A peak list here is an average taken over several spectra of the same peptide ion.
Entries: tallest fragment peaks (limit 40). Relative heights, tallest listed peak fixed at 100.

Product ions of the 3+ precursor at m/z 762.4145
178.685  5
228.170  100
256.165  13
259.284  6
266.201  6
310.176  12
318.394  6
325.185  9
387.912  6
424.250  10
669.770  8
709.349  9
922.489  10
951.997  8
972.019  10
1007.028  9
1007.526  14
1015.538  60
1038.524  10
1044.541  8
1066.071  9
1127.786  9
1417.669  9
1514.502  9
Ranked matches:
* V(cam)VSVLTVLHQDWLNGKEYK: 0.90
Explained intensity: 75%
Cleavages seen: 5 of 18
Peak annotations: 228.170 (a(2)), 256.165 (b(2)), 310.176 (y(2)), 325.185 (b(3)-H2O), 424.250 (b(4)-H2O), 709.349 (y(11) 2+), 922.489 (y(15) 2+), 972.019 (y(16) 2+), 1007.028 (y(17)-NH3 2+), 1007.526 (y(17)-NH3 2+ 13C), 1015.538 (y(17) 2+), 1417.669 (y(11))

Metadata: Fragmentation by HCD.